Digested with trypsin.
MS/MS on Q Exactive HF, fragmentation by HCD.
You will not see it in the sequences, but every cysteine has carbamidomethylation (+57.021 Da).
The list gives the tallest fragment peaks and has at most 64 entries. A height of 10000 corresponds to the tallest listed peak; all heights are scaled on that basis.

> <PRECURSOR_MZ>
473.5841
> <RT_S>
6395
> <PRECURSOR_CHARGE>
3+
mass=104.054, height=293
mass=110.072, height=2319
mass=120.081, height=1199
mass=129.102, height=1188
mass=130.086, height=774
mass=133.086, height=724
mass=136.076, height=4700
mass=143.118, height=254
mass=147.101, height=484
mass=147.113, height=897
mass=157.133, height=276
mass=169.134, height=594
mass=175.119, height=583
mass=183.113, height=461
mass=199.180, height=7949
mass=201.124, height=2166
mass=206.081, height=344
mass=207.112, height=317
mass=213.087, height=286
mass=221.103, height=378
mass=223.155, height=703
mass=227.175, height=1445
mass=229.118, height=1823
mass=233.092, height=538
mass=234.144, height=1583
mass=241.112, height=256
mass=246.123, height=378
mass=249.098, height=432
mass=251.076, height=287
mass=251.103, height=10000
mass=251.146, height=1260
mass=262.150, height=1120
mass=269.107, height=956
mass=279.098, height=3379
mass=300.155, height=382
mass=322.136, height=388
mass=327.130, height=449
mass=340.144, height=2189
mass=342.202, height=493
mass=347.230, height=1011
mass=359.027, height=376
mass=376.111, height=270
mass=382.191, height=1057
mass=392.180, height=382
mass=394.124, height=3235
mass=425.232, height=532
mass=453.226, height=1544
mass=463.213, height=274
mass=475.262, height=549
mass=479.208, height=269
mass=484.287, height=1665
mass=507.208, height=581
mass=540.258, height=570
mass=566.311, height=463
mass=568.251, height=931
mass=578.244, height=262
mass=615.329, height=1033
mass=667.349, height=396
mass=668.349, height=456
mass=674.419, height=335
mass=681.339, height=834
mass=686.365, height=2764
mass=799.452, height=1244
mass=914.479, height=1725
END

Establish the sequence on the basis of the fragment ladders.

With a charge of 3+, the precursor at m/z 473.5841 amounts to 1417.730 Da as a neutral molecule.

y series, C-terminal end first, starting from the mass of water plus a proton (19.018):
y1 147.113: +128.095 = K
y2 234.144: +87.031 = S
y3 347.230: +113.086 = L/I
y4 484.287: +137.057 = H
y5 615.329: +131.042 = M
y6 686.365: +71.036 = A
y7 799.452: +113.087 = L/I
y8 914.479: +115.027 = D
Intact peptide (MH+) less the final y ion: 504.26 = a stretch of undetermined residues

In the b series, reading runs from the N-terminus and begins at a proton (1.007):
b2 227.175: +226.168 = tentatively L/I + L/I
b3 342.202: +115.027 = D

Joining the ladders at b 342.202 and y 914.479: 163.06 = Y

These singly charged ions give only part of the sequence: <gap 226.168>DYDLAMHLSK. Mass does not tell L from I, so L stands for either.

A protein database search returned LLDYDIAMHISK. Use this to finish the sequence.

Gap 226.168 -> LL (226.168)
Its calculated mass is 1417.728 Da, and the precursor gives 1417.730.

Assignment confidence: firm, 99%
Peak labels: 199.18 a2; 136.08 imm Y; 394.12 DYD internal; 686.37 y6; 110.07 imm H; 340.14 AMH internal; 914.48 y8; 484.29 y4; 234.14 y2; 453.23 IAMH internal; 227.18 b2; 799.45 y7; 129.10 y1-H2O; 382.19 MHI internal; 615.33 y5; 347.23 y3; 147.11 y1; 130.09 y1-NH3; 507.21 LDYD internal; 342.20 b3; 668.35 y6-H2O; 392.18 LDY internal; 300.16 DIA internal; 104.05 imm M